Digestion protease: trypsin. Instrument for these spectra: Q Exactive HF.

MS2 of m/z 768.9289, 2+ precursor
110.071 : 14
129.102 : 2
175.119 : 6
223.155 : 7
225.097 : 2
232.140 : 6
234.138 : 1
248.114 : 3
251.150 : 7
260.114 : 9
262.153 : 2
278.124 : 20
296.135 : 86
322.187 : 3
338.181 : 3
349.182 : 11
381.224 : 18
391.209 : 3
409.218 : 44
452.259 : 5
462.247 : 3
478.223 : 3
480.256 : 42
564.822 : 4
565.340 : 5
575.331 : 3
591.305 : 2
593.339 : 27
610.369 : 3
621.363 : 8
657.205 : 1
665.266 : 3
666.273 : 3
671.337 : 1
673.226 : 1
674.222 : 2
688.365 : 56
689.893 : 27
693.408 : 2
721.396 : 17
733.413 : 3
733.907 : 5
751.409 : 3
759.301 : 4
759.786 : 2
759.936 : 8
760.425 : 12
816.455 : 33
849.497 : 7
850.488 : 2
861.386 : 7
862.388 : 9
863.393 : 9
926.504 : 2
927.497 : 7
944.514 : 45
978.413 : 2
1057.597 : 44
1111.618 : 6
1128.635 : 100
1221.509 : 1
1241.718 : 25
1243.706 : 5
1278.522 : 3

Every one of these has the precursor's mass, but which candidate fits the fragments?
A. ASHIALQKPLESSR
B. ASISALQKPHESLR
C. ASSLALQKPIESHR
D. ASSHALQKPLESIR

A = ASHIALQKPLESSR. Count the b and y ions that match: 21 for A, 3 for B, 3 for C and 3 for D.

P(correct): 99%
Annotated peaks: y1+ +R (175.119) | y2+ +S (262.153) | y3+ +S (349.182) | y4+ +E (478.223) | y5+ +L (591.305) | y6+ +P (688.365) | y7+ +K (816.455) | y8+ +Q (944.514) | y9+ +L (1057.597) | y10+ +A (1128.635) | y10++ (564.822) | y11+ +I (1241.718) | y11++ (621.363) | y12++ +H (689.893) | y13++ +S (733.413) | b3+ +ASH (296.135) | b4+ +I (409.218) | b5+ +A (480.256) | b6+ +L (593.339) | b7+ +Q (721.396) | b8+ +K (849.497) | y6-NH3+ (671.337) | y8-H2O+ (926.504) | y10-NH3+ (1111.618) | b3-H2O+ (278.124) | b4-H2O+ (391.209) | b5-H2O+ (462.247) | b6-H2O+ (575.331) | a4+ (381.224) | a5+ (452.259) | a7+ (693.408) | internal-HI-CO (223.155) | internal-SH (225.097) | internal-HI (251.150) | internal-HIA (322.187) | internal-SHI (338.181) | imm H (110.071)